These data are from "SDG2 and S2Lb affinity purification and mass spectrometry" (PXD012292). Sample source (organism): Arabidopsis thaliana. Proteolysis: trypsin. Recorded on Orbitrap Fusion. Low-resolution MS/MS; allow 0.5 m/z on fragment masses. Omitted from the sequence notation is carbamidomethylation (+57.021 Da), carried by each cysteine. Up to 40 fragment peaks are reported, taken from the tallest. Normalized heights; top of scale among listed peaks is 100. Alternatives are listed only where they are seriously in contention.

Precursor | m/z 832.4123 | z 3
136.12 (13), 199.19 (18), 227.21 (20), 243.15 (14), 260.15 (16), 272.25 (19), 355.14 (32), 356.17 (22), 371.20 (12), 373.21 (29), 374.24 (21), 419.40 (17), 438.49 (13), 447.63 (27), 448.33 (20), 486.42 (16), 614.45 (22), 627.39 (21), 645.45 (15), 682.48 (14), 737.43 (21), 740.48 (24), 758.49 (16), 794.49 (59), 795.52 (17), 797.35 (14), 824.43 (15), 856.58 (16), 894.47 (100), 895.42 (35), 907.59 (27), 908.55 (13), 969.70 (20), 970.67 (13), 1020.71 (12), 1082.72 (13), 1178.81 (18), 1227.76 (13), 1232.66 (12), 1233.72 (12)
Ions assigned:
y6 797.35
y7 894.47
b2 260.15
b3 373.21
b4 486.42
b7 856.58
b8 969.70
b9 1082.72
b3-H2O 355.14
Y immonium 136.12
y7 13C 895.42
b8 13C 970.67
Potential peptides:
1. VCLILEQLLEENFPEEYNSR [90%]
PTMs: only the fixed ones
Formula: C110H171N27O37S
Mass error: +4.0 ppm
Explained intensity: 37%
Measured neutral mass: 2494.215 Da
Order not fixed by the main ion series: V1-C2, L5-Q7, E10-F13, E15-R20